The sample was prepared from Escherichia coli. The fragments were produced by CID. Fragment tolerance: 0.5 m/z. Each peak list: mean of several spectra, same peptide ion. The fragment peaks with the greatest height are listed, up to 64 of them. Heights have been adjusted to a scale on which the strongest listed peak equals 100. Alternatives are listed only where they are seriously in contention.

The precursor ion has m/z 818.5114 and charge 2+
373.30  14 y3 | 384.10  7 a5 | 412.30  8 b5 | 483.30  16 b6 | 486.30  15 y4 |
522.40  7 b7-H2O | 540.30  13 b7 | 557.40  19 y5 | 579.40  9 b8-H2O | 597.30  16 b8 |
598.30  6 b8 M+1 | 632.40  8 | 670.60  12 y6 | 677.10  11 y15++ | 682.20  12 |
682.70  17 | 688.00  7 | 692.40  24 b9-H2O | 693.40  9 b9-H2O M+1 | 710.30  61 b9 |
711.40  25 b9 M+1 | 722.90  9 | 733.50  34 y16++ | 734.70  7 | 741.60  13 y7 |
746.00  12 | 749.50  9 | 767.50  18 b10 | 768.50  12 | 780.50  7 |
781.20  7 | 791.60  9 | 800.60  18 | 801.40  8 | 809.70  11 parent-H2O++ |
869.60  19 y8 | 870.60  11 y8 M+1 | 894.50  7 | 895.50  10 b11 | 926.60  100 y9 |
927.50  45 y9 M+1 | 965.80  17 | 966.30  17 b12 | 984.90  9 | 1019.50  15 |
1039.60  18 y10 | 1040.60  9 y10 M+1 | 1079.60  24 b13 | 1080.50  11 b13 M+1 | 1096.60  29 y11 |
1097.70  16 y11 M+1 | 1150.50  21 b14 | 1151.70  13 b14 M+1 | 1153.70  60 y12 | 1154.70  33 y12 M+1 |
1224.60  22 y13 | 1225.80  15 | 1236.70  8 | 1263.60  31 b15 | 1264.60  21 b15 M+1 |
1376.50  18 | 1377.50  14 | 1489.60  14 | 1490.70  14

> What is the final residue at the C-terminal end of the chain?
Lysine (K)

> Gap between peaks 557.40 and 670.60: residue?
With a residue mass of 113.08, leucine or isoleucine (L/I) matches the gap of 113.20.

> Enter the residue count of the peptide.
Residues: 18.

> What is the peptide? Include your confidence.
AVLGAAGGIGQALALLLK
ID confidence: almost certain

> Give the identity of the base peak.
The peak at m/z 926.60 belongs to y9, i.e. the last 9 residues (GQALALLLK), charge 1+.

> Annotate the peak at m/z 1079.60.
Ion b13 is the peak at m/z 1079.60: the first 13 residues (AVLGAAGGIGQAL), charge 1+.